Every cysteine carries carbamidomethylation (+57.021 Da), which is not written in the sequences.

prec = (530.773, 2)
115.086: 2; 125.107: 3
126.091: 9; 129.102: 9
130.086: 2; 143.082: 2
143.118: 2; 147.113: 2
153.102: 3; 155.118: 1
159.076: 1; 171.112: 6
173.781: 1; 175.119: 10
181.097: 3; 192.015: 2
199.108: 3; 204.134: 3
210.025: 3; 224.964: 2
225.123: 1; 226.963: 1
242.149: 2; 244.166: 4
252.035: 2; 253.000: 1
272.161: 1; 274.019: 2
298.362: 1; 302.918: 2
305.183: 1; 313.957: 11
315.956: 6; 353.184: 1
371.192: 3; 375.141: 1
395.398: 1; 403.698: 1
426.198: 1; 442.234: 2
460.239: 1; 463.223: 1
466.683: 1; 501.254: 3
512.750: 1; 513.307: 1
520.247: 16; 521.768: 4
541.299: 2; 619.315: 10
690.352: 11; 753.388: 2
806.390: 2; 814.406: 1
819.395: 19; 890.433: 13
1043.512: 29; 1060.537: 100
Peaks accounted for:
mz,ion
175.119,y1+ +R
463.223,y5+
520.247,y6+ +G
619.315,y7+ +V
690.352,y8+ +A
819.395,y9+ +E
890.433,y10+ +A
171.112,b1+ +(+42.01)-K
242.149,b2+ +A
371.192,b3+ +E
541.299,b5+ +AV
225.123,b2-NH3+
353.184,b3-H2O+
143.118,a1+
513.307,a5+
521.768,p-H2O++
1060.537,p+
Leading candidate: (+42.01)-KAEAVGSGSGR
Certainty: strong
Elemental formula: C42H73N15O17; Calculated mass: 1059.5309 Da; Matched intensity: 61%; Cleavages seen: 7 of 10; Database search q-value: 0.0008; Observed mass: 1059.531 Da; Order taken from the database: S7-G10

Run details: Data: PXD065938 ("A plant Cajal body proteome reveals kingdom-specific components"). Species: Nicotiana benthamiana. Protein digestion was performed with trypsin. Peaks come from MaxQuant's processed lists, in which most multiply charged fragments are given as 1+.